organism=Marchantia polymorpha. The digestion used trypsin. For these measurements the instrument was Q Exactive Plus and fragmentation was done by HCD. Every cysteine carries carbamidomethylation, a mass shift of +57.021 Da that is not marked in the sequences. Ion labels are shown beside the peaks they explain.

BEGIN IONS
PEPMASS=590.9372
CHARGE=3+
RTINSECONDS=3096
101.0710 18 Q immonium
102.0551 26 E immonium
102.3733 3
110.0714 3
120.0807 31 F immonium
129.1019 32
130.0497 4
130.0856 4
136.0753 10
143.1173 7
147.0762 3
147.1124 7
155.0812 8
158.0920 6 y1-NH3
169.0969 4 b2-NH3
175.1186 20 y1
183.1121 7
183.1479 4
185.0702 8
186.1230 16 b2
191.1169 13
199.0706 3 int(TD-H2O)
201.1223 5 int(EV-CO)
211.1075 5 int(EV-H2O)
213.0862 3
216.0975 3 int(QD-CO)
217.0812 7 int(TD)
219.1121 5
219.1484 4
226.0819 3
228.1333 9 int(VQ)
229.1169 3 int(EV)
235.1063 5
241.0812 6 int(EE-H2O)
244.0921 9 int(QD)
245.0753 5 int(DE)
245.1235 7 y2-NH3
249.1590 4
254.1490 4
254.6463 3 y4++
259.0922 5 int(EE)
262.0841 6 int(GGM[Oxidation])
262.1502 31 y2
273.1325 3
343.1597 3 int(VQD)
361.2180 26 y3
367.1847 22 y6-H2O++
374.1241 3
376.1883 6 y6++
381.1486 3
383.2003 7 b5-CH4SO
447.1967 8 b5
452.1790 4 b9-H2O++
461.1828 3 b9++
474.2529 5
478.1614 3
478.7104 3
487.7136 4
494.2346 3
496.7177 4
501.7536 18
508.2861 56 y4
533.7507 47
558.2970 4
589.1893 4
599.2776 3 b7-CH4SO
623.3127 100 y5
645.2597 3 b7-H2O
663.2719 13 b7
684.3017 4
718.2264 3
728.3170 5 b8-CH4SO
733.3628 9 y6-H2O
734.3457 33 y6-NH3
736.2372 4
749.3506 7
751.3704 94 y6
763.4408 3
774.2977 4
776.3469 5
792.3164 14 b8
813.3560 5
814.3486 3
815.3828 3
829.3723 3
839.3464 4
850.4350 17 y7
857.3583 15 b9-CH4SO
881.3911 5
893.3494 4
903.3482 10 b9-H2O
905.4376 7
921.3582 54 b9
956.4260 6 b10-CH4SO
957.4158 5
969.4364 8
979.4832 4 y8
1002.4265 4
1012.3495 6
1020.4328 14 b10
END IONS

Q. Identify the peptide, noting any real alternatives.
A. GKGGM[Oxidation]TDEEVQDFVSR - 0.99

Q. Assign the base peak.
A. That peak, m/z 623.3127, is y5: the last 5 residues (DFVSR), charge 1+.

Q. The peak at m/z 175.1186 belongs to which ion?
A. mz=175.1186; ion=y1; description=the last residue (R), charge 1+